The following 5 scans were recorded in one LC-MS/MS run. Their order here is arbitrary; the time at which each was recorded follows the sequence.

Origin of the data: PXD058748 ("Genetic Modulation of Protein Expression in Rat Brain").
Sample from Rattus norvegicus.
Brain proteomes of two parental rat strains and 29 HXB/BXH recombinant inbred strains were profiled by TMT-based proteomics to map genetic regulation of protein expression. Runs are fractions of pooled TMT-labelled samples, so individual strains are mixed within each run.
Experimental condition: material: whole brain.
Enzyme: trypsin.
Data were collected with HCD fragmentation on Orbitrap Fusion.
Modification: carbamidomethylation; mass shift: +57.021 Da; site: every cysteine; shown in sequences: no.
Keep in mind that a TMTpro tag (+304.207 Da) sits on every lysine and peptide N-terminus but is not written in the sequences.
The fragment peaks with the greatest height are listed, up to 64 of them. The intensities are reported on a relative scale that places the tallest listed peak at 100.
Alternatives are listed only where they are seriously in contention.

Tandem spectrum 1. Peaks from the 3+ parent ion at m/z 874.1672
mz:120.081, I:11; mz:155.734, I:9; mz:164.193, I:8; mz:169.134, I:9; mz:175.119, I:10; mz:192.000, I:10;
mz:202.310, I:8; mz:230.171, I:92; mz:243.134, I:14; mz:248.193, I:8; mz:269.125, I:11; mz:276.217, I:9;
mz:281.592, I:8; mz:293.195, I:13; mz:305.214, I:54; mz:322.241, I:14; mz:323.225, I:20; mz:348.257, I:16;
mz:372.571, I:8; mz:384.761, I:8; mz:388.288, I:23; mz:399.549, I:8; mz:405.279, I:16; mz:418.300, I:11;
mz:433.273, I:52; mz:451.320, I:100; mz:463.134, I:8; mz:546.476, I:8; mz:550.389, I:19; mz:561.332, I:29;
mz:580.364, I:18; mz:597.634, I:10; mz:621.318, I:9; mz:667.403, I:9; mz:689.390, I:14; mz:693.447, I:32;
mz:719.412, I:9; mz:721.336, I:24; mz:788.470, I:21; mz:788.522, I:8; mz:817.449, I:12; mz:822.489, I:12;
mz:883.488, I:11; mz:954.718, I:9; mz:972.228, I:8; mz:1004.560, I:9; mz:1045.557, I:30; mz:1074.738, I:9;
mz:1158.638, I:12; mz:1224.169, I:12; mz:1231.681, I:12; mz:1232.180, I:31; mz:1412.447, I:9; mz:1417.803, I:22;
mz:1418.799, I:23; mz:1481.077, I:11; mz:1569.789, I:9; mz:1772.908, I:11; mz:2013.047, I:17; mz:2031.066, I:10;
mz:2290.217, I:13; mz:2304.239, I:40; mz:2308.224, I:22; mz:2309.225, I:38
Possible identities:
* QQQQLDLERELLELEK (almost certain)
Peaks accounted for: {"305.214": "cleaved tag", "405.279": "a1", "433.273": "b1", "451.320": "y1", "561.332": "b2", "580.364": "y2", "667.403": "y8^2", "689.390": "b3", "693.447": "y3", "788.470": "y10^2", "817.449": "b4", "822.489": "y4", "1045.557": "b6", "1158.638": "b7"}
Recorded at 73.7 min

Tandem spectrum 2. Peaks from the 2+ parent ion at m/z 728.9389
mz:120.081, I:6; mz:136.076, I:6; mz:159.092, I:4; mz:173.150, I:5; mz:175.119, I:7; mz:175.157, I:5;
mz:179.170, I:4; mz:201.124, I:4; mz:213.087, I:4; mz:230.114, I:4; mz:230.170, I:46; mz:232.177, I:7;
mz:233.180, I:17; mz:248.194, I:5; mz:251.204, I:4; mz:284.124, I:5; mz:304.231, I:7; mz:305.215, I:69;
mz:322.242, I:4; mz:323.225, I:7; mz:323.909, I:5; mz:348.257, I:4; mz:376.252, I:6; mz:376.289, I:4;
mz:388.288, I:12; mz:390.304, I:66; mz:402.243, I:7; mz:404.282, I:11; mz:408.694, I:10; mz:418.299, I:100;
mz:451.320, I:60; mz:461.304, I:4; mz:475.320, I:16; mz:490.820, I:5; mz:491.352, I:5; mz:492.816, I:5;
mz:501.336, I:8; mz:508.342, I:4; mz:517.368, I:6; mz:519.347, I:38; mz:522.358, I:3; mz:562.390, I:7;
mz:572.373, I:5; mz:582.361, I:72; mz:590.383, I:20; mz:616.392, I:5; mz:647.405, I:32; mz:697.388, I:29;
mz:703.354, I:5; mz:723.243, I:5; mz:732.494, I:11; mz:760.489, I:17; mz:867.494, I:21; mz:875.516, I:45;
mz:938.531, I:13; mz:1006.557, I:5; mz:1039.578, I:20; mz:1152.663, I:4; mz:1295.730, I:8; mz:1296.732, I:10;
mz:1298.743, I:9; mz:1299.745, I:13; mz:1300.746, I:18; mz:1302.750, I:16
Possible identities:
* ITAGLDMK (almost certain)
Peaks accounted for: {"230.114": "int TAG", "305.215": "cleaved tag", "390.304": "a1", "418.299": "b1", "451.320": "y1", "491.352": "a2", "501.336": "b2-18", "519.347": "b2", "562.390": "a3", "572.373": "b3-18", "582.361": "y2", "590.383": "b3", "647.405": "b4", "697.388": "y3", "732.494": "a5", "760.489": "b5", "867.494": "y5", "875.516": "b6", "938.531": "y6", "1006.557": "b7", "1039.578": "y7"}
Recorded at 50.1 min

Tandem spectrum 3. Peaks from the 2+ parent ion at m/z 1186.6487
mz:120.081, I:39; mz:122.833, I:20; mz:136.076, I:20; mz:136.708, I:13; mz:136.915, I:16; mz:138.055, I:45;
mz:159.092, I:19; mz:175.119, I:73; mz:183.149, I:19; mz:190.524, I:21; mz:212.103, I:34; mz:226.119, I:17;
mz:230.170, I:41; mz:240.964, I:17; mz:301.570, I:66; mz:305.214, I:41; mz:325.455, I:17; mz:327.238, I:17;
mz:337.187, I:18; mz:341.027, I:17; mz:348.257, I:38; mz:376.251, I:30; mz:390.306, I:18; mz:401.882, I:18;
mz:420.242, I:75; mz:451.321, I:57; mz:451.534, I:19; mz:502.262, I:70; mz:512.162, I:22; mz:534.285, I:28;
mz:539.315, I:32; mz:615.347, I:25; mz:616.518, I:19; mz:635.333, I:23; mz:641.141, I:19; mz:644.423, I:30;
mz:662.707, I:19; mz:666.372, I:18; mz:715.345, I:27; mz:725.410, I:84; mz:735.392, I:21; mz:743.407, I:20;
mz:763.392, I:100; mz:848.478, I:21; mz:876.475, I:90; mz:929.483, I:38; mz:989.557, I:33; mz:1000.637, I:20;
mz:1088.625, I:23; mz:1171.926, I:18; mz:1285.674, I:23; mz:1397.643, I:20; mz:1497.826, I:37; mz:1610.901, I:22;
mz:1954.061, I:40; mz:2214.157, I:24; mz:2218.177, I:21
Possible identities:
* DNTQLLVNQLWQLPTER (almost certain)
Peaks accounted for: {"159.092": "imm. W", "175.119": "y1", "305.214": "cleaved tag", "420.242": "b1", "502.262": "y4", "534.285": "b2", "615.347": "y5", "635.333": "b3", "735.392": "a4", "743.407": "y6", "763.392": "b4", "848.478": "a5", "876.475": "b5", "929.483": "y7", "989.557": "b6", "1088.625": "b7"}
Recorded at 82.2 min

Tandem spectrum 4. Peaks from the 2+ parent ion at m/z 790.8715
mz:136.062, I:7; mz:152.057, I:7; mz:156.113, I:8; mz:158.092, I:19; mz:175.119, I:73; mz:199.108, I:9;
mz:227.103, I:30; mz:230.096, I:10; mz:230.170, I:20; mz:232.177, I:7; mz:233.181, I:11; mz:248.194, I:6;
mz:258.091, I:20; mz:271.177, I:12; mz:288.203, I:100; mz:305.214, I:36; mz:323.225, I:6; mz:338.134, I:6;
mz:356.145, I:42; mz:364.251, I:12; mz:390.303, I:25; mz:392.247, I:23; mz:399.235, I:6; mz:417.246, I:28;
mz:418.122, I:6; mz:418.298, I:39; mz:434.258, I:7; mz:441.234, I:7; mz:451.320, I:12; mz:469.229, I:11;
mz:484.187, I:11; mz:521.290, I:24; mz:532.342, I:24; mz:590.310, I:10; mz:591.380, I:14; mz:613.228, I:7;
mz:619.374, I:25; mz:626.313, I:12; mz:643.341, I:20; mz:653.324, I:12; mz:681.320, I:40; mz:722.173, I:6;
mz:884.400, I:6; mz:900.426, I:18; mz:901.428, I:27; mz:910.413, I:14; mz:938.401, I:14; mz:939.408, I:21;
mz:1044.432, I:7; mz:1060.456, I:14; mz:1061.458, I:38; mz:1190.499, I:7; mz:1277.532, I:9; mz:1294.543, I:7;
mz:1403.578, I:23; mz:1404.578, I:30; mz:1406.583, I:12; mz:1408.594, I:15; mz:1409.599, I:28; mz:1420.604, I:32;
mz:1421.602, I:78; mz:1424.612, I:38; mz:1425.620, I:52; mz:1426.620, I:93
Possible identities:
* SECPCPEEIR (almost certain)
Peaks accounted for: {"158.092": "y1-17", "175.119": "y1", "271.177": "y2-17", "288.203": "y2", "305.214": "cleaved tag", "338.134": "int PEE-18", "356.145": "int PEE", "364.251": "a1", "392.247": "b1", "399.235": "y3-18", "417.246": "y3", "418.122": "int CPC", "469.229": "int PEEI", "484.187": "int PCPE", "521.290": "b2", "613.228": "int PCPEE", "626.313": "y5-17", "643.341": "y5", "653.324": "a3", "681.320": "b3", "900.426": "y7", "910.413": "a5", "938.401": "b5", "1060.456": "y8"}
Recorded at 15.6 min

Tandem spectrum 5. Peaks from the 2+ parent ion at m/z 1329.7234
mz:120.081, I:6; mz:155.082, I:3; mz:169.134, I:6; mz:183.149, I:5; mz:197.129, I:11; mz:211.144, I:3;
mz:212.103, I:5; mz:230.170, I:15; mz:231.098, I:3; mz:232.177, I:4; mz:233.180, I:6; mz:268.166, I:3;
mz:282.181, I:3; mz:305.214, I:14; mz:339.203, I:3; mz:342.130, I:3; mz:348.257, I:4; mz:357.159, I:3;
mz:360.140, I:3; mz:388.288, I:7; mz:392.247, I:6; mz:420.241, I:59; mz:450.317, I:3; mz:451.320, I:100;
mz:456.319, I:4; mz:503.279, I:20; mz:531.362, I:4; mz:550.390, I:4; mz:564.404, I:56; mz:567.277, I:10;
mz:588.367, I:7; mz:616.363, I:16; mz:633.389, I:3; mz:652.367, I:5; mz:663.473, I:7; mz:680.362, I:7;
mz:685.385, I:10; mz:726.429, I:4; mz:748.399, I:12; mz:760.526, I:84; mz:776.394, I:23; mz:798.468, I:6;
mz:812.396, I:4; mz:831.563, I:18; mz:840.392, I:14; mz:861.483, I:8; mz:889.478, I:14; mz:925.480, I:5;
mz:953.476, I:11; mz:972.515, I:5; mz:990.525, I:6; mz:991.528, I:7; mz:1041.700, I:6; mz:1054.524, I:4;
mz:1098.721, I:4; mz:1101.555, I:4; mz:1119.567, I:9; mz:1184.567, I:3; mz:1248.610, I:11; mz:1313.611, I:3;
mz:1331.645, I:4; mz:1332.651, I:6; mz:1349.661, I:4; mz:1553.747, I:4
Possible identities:
* DM(+15.99)LCITEETFGPLAPVIK (almost certain)
Peaks accounted for: {"120.081": "imm. F", "155.082": "int GP", "169.134": "int PV-28", "183.149": "int PL-28", "197.129": "int PV", "211.144": "int PL", "231.098": "int TE", "268.166": "int GPL", "282.181": "int PLA", "305.214": "cleaved tag", "339.203": "int GPLA", "342.130": "int TEE-18", "360.140": "int TEE", "392.247": "a1", "420.241": "b1", "451.320": "y1", "503.279": "b2-64", "564.404": "y2", "567.277": "b2", "616.363": "b3-64", "652.367": "a3", "663.473": "y3", "680.362": "b3", "760.526": "y4", "776.394": "b4-64", "812.396": "a4", "831.563": "y5", "840.392": "b4", "889.478": "b5-64", "925.480": "a5", "953.476": "b5", "990.525": "b6-64", "991.528": "b6-64 iso1", "1041.700": "y7", "1054.524": "b6", "1098.721": "y8", "1119.567": "b7-64", "1248.610": "b8-64", "1349.661": "b9-64", "1553.747": "b11-64"}
Recorded at 83.0 min